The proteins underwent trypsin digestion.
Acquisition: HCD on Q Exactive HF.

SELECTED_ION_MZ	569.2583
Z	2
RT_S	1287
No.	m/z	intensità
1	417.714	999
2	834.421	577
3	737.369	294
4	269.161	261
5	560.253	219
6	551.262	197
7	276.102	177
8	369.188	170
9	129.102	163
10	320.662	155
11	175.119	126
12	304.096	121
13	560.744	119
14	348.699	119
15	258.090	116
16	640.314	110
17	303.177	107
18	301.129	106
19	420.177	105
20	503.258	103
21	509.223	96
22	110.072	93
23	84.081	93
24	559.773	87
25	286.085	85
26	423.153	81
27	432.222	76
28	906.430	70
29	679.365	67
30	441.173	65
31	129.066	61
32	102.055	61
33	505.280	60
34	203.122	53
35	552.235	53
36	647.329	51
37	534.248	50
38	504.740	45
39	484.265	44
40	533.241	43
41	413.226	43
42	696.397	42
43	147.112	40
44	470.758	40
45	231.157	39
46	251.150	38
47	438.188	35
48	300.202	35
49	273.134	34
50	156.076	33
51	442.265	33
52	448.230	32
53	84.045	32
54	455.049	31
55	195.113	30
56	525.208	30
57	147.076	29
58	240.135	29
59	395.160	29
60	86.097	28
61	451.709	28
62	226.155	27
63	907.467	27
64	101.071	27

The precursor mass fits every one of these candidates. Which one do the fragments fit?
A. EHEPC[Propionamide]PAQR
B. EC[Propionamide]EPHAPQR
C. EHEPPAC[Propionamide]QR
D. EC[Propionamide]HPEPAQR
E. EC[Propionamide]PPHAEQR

Choice E (EC[Propionamide]PPHAEQR). The counts of b and y ions that match are 3 for A, 6 for B, 3 for C, 6 for D and 12 for E.

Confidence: 0.90
Explained peaks:
m/z 175.119: y1 +R
m/z 303.177: y2 +Q
m/z 432.222: y3 +E
m/z 503.258: y4 +A
m/z 640.314: y5 +H
m/z 320.662: y5^2
m/z 737.369: y6 +P
m/z 369.188: y6^2
m/z 834.421: y7 +P
m/z 417.714: y7^2
m/z 504.740: y8^2 +C[Propionamide]
m/z 304.096: b2 +EC[Propionamide]
m/z 286.085: b2-H2O
m/z 102.055: a1
m/z 276.102: a2
m/z 560.253: p-H2O^2
m/z 560.744: p-NH3^2
m/z 195.113: PP internal
m/z 84.045: imm E-H2O
m/z 101.071: imm Q
m/z 110.072: imm H